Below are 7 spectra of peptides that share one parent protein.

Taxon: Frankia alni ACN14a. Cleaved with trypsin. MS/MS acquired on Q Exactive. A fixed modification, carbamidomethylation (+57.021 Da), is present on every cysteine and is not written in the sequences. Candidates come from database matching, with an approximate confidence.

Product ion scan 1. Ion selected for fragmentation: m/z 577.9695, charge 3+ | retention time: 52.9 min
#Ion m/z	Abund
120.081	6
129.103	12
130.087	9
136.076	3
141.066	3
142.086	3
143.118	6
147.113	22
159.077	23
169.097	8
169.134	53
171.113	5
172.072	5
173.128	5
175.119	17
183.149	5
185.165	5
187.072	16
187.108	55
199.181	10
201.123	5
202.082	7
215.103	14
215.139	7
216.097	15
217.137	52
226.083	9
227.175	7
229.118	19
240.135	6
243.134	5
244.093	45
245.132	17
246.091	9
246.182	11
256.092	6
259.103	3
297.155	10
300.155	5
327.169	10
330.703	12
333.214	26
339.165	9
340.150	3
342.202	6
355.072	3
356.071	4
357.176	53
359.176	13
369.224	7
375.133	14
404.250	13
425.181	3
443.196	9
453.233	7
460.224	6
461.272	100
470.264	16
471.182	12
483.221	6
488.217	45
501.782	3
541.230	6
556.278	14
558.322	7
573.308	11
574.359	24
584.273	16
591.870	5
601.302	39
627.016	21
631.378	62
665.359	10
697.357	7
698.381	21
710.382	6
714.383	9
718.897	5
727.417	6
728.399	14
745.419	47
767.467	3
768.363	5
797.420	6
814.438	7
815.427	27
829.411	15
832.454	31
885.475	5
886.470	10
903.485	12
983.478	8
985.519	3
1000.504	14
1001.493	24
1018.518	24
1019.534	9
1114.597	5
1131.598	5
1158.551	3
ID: LMNELIDASNGLGASVK
Match confidence: 99%
Other candidates: -
Fragment annotation: 461.272 is y5 | 631.378 is y7 | 187.108 is SV internal | 357.176 is NEL internal | 217.137 is a2 | 745.419 is y8 | 488.217 is b4 | 244.093 is NE internal | 601.302 is b5 | 832.454 is y9 | 815.427 is y9-NH3 | 333.214 is y3 | 1001.493 is y11-NH3 | 1018.518 is y11 | 574.359 is y6 | 159.077 is AS internal | 147.113 is y1 | 229.118 is ID internal | 245.132 is b2 | 187.072 is DA internal | 470.264 is NELI internal | 584.273 is b5-NH3 | 216.097 is GAS internal | 829.411 is b7 | 375.133 is MNE internal | 728.399 is y8-NH3 | 1000.504 is y11-H2O | 404.250 is y4 | 359.176 is b3 | 903.485 is y10 | 129.103 is y1-H2O | 246.182 is y2 | 573.308 is a5 | 886.470 is y10-NH3 | 199.181 is LI-CO internal | 130.087 is y1-NH3 | 226.083 is NE-H2O internal | 339.165 is NEL-H2O internal | 246.091 is MN internal | 714.383 is b6 | 169.097 is SV-H2O internal | 202.082 is SN internal | 814.438 is y9-H2O | 227.175 is LI internal | 215.139 is EL-CO internal | 697.357 is b6-NH3 | 727.417 is y8-H2O | 342.202 is LID internal | 460.224 is a4 | 143.118 is GL-CO internal | 201.123 is ID-CO internal | 300.155 is IDA internal | 1131.598 is y12 | 885.475 is y10-H2O | 172.072 is NG internal | 171.113 is GL internal | 243.134 is EL internal | 141.066 is AS-H2O internal | 259.103 is SNG internal | 1158.551 is b11

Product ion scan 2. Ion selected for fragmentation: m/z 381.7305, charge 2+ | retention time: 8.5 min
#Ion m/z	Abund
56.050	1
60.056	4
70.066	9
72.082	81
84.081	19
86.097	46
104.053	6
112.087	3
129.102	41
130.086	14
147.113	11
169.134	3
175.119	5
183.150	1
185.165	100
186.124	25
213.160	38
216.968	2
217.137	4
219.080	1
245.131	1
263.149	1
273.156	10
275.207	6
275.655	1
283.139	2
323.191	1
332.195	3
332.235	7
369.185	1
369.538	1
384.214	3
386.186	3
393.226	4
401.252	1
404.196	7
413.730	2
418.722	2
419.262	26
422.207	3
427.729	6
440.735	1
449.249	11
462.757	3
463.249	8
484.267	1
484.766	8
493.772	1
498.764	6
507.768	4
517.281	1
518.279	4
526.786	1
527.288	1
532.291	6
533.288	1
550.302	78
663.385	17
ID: VLMSGKK
Match confidence: 99%
Other candidates: -
Fragment annotation: 185.165 is a2 | 72.082 is imm V | 550.302 is y5 | 86.097 is imm L/I | 129.102 is y1-H2O | 213.160 is b2 | 419.262 is y4 | 186.124 is GK internal | 84.081 is imm K-NH3 | 663.385 is y6 | 130.086 is y1-NH3 | 147.113 is y1 | 273.156 is SGK internal | 404.196 is MSGK internal | 104.053 is imm M | 532.291 is y5-H2O | 275.207 is y2 | 217.137 is LM-CO internal | 332.195 is y6^2+ | 401.252 is y4-H2O | 245.131 is LM internal | 275.655 is y5^2+ | 219.080 is MS internal | 323.191 is y6-H2O^2+

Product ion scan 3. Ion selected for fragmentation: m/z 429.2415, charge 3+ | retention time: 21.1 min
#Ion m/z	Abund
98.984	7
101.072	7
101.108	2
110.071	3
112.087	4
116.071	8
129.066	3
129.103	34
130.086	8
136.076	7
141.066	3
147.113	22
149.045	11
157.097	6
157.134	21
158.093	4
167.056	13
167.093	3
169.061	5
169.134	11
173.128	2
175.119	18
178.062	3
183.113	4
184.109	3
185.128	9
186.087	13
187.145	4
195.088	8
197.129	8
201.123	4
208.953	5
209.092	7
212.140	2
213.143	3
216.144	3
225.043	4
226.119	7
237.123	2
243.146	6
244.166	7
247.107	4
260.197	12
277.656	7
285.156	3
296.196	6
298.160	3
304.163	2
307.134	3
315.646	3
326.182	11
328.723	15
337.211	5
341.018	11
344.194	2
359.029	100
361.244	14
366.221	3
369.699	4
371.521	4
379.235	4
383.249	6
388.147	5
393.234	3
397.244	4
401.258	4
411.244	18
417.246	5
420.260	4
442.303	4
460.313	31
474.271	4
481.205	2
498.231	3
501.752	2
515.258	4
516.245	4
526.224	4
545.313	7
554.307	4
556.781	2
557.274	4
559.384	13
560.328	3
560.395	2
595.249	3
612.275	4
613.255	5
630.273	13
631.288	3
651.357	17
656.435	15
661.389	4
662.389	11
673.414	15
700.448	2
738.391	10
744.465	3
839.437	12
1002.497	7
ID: NKTGNDPVVTLK
Match confidence: 99%
Other candidates: -
Fragment annotation: 129.103 is y1-H2O | 460.313 is y4 | 147.113 is y1 | 328.723 is y6^2+ | 656.435 is y6 | 361.244 is y3 | 559.384 is y5 | 260.197 is y2 | 326.182 is b3-H2O | 130.086 is y1-NH3 | 226.119 is b2-NH3 | 296.196 is PVV internal | 243.146 is b2 | 613.255 is b6-NH3 | 388.147 is TGND internal | 397.244 is PVVT internal | 515.258 is b5 | 612.275 is b6-H2O | 442.303 is y4-H2O | 498.231 is b5-NH3 | 307.134 is b6-NH3^2+ | 315.646 is b6^2+ | 101.108 is imm K | 344.194 is b3

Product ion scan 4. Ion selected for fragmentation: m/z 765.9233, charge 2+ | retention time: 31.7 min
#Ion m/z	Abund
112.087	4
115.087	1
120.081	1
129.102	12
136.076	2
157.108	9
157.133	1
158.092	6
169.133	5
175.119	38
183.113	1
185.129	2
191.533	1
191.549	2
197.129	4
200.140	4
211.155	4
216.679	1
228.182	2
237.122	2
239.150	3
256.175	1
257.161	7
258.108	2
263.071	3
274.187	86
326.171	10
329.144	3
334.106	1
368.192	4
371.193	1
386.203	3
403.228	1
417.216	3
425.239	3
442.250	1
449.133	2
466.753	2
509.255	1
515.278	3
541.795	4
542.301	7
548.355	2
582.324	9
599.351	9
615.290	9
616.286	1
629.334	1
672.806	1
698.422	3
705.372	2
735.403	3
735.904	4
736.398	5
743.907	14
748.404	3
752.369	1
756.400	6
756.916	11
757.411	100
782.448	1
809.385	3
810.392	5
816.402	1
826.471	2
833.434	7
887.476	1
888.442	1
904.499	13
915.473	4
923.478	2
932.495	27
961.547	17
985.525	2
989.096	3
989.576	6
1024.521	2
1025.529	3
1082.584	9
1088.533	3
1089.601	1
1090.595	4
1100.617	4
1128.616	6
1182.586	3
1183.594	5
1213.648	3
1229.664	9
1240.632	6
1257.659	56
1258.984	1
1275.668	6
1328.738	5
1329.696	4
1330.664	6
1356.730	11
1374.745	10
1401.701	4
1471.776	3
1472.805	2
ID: RVGGATYQVPVEVR
Match confidence: 99%
Other candidates: -
Fragment annotation: 757.411 is p-NH3^2+ | 274.187 is y2 | 1257.659 is b12 | 175.119 is y1 | 932.495 is b9 | 904.499 is a9 | 1356.730 is b13 | 756.916 is p-H2O^2+ | 326.171 is PVE internal | 1374.745 is y13 | 157.108 is y1-H2O | 1229.664 is a12 | 599.351 is y5 | 582.324 is y5-NH3 | 542.301 is b6 | 833.434 is b8 | 257.161 is y2-NH3 | 1128.616 is b11 | 1240.632 is b12-NH3 | 158.092 is y1-NH3 | 1275.668 is y12 | 1328.738 is a13 | 169.133 is VP-CO internal | 915.473 is b9-NH3 | 197.129 is VP internal | 1100.617 is a11 | 1090.595 is y9 | 112.087 is imm R-NH3 | 425.239 is VPVE internal | 239.150 is b2-NH3 | 386.203 is y3-NH3 | 698.422 is y6 | 515.278 is b10^2+ | 417.216 is b8^2+ | 228.182 is a2 | 136.076 is imm Y | 826.471 is y7 | 705.372 is b7 | 466.753 is b9^2+ | 403.228 is y3 | 629.334 is b12^2+ | 256.175 is b2 | 816.402 is b8-NH3

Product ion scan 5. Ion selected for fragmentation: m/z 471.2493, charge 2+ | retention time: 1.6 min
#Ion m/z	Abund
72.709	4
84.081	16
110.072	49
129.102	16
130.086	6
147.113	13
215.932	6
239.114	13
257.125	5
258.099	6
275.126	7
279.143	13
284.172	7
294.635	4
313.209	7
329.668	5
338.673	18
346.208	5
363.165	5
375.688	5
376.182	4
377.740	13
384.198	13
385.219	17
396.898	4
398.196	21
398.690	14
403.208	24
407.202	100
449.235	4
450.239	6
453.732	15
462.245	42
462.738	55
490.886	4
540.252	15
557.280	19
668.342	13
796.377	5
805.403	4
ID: RREDTHK
Match confidence: 90%
Other candidates: -
Fragment annotation: 462.738 is p-NH3^2+ | 110.072 is imm H | 462.245 is p-H2O^2+ | 398.196 is b6^2+ | 557.280 is b4 | 385.219 is y3 | 129.102 is y1-H2O | 84.081 is imm K-NH3 | 540.252 is b4-NH3 | 384.198 is y6-H2O^2+ | 239.114 is TH internal | 147.113 is y1 | 279.143 is b4^2+ | 313.209 is b2 | 284.172 is y2 | 130.086 is y1-NH3 | 329.668 is b5^2+

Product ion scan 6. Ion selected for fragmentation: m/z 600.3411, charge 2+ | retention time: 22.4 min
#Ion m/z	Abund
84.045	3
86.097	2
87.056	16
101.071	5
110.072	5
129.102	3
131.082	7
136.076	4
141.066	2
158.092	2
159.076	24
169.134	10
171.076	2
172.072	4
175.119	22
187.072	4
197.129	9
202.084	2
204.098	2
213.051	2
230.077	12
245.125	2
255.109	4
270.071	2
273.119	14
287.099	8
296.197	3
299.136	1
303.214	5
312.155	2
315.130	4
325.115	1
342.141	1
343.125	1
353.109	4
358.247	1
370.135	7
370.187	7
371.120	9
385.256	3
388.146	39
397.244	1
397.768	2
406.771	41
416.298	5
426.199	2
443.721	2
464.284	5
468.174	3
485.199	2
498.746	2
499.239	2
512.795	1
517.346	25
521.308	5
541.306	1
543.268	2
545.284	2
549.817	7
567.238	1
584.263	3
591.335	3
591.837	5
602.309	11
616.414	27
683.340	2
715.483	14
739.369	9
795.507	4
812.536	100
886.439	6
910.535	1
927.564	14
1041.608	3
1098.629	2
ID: TGNDPVVTLKR
Match confidence: 99%
Other candidates: -
Fragment annotation: 812.536 is y7 | 406.771 is y7^2+ | 388.146 is b4 | 616.414 is y5 | 517.346 is y4 | 159.076 is b2 | 175.119 is y1 | 87.056 is imm N | 715.483 is y6 | 273.119 is b3 | 927.564 is y8 | 230.077 is ND internal | 169.134 is PV-CO internal | 371.120 is b4-NH3 | 197.129 is PV internal | 287.099 is GND internal | 549.817 is y10^2+ | 370.135 is b4-H2O | 131.082 is a2 | 464.284 is y8^2+ | 416.298 is y3 | 521.308 is y9^2+ | 303.214 is y2 | 591.837 is p-H2O^2+ isotope | 795.507 is y7-NH3 | 172.072 is GN internal | 255.109 is b3-H2O | 584.263 is b6 | 296.197 is PVV internal | 1041.608 is y9 | 591.335 is p-H2O^2+ | 468.174 is b5-NH3 | 683.340 is b7 | 158.092 is y1-NH3 | 202.084 is ND-CO internal | 485.199 is b5 | 141.066 is b2-H2O | 86.097 is imm L/I | 312.155 is DPV internal | 426.199 is NDPV internal | 245.125 is a3 | 1098.629 is y10 | 397.768 is y7-H2O^2+ | 397.244 is PVVT internal | 512.795 is y9-NH3^2+ | 541.306 is y10-NH3^2+ | 358.247 is y6^2+ | 567.238 is b6-NH3 | 910.535 is y8-NH3

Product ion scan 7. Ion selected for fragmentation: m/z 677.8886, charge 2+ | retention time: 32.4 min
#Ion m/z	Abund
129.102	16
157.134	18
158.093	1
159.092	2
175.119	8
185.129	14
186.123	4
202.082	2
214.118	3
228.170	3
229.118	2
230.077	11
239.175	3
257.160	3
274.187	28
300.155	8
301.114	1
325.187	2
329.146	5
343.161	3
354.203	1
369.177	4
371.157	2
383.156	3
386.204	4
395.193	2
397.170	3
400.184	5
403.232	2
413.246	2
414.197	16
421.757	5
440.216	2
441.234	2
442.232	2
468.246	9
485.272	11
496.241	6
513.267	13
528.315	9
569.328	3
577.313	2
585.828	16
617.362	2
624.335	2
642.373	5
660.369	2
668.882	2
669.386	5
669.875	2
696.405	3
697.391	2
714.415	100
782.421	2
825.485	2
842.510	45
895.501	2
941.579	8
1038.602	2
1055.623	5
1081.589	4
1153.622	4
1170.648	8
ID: ALDNVKPTLEVR
Match confidence: 99%
Other candidates: -
Fragment annotation: 714.415 is y6 | 842.510 is y7 | 274.187 is y2 | 157.134 is a2 | 585.828 is y10^2+ | 414.197 is b4 | 185.129 is b2 | 513.267 is b5 | 230.077 is DN internal | 485.272 is a5 | 528.315 is y9^2+ | 941.579 is y8 | 300.155 is b3 | 175.119 is y1 | 1170.648 is y10 | 496.241 is b5-NH3 | 329.146 is DNV internal | 1055.623 is y9 | 421.757 is y7^2+ | 642.373 is y11^2+ | 1153.622 is y10-NH3 | 386.204 is y3-NH3 | 1081.589 is b10 | 186.123 is NV-CO internal | 228.170 is VK internal | 214.118 is NV internal | 343.161 is LDN internal | 397.170 is b4-NH3 | 257.160 is y2-NH3 | 696.405 is y6-H2O | 617.362 is y5 | 668.882 is p-H2O^2+ | 202.082 is DN-CO internal | 697.391 is y6-NH3 | 1038.602 is y9-NH3 | 624.335 is b6-NH3 | 403.232 is y3 | 441.234 is PTLE internal | 229.118 is LD internal | 442.232 is LDNV internal | 577.313 is y10-NH3^2+ | 825.485 is y7-NH3 | 413.246 is y7-NH3^2+ | 158.093 is y1-NH3

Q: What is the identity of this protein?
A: Small ribosomal subunit protein uS7 (rpsG, Q0RRS5).

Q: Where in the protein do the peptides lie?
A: VLMSGKK (30-36), NKTGNDPVVTLK (52-63), TGNDPVVTLKR (54-64), ALDNVKPTLEVR (65-76), RVGGATYQVPVEVR (79-92), LMNELIDASNGLGASVK (120-136), RREDTHK (137-143).

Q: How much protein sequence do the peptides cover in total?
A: covered=70; length=156 residues; coverage=45%